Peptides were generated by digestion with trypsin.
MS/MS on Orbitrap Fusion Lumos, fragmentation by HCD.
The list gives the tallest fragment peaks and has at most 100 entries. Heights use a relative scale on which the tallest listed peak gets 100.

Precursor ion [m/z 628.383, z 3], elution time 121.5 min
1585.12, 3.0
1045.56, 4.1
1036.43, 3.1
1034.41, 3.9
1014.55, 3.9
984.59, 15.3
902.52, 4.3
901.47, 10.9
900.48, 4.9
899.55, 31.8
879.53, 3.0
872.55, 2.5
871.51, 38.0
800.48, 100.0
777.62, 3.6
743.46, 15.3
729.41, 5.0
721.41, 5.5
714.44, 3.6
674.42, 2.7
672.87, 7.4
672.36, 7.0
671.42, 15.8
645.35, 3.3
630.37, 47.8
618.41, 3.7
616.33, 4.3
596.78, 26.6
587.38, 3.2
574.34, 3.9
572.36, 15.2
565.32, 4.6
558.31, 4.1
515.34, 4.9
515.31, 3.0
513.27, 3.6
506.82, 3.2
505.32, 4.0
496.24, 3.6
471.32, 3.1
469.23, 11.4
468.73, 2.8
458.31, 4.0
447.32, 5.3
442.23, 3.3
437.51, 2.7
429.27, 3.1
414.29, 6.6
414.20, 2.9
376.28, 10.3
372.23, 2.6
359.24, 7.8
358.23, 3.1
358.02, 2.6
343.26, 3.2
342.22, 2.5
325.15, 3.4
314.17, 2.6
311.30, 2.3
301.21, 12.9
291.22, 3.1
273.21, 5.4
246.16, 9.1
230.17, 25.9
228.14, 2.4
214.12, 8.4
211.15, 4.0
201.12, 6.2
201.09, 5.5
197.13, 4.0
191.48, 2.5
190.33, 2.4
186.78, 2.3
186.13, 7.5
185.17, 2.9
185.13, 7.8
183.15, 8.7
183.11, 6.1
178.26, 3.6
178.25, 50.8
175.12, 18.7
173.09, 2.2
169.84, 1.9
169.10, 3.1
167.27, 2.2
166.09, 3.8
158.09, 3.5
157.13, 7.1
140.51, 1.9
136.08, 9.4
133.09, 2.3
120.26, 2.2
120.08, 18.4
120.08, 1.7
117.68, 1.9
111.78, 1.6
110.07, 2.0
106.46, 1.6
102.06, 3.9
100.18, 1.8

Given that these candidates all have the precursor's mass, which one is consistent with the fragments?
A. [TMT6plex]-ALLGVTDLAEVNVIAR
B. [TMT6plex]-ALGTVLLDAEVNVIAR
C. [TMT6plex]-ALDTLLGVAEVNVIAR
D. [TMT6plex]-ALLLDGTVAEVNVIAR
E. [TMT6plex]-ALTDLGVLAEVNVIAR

Select E ([TMT6plex]-ALTDLGVLAEVNVIAR).

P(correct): 0.99
Assigned peaks: 102.06 imm E, 157.13 int(LA-CO), 158.09 y1-NH3, 173.09 int(AE-CO), 175.12 y1, 185.13 int(LA), 186.13 int(VN-CO), 201.09 int(AE), 214.12 int(VN), 230.17 whole tag, 246.16 y2, 273.21 a1, 301.21 b1, 314.17 int(LAE), 342.22 y3-NH3, 359.24 y3, 414.20 int(AEVN), 414.29 b2, 442.23 int(EVNV), 458.31 y4, 515.34 b3, 572.36 y5, 630.37 b4, 671.42 y6, 743.46 b5, 800.48 b6, 871.51 y8, 899.55 b7, 984.59 y9